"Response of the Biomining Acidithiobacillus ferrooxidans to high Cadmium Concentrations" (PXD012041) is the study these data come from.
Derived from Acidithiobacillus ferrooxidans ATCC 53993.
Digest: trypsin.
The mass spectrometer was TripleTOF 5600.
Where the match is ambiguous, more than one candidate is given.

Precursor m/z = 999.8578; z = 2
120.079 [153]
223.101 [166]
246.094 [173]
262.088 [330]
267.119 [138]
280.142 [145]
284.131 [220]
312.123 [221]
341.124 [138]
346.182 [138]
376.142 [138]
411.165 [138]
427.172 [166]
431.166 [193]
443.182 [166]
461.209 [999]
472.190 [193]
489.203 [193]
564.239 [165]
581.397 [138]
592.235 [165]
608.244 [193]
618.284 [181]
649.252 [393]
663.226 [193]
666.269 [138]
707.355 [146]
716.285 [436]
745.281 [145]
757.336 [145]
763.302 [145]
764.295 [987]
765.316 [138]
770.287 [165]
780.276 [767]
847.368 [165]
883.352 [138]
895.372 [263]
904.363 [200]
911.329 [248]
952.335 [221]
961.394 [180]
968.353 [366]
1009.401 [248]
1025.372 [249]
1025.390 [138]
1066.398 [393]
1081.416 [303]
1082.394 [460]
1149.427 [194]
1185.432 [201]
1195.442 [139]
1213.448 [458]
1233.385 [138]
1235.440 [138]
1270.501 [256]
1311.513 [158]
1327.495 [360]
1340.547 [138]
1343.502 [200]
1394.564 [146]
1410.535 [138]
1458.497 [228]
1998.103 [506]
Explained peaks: {"346.182": "b(3) +(itraq4)-SGG", "461.209": "b(4) +D", "608.244": "b(5) +M(ox)", "911.329": "b(8) +GDM", "968.353": "b(9) +G", "1025.372": "b(10) +G", "1082.394": "b(11) +G", "1213.448": "b(12) +M", "1327.495": "b(14) +GG", "120.079": "immonium F"}
Peptide call: (itraq4)-SGGDM(ox)GDMGGGMGGMGGM(ox)GGF (prob. 60%) / (itraq4)-SGGDM(ox)GDMGGGMGGM(ox)GGMGGF (prob. 30%) / (itraq4)-SGGDM(ox)GDMGGGM(ox)GGMGGMGGF (prob. 5%)
These differ only in where the modification sits.
Protein's organism: Acidithiobacillus ferrooxidans
Neutral mass: 1997.701 Da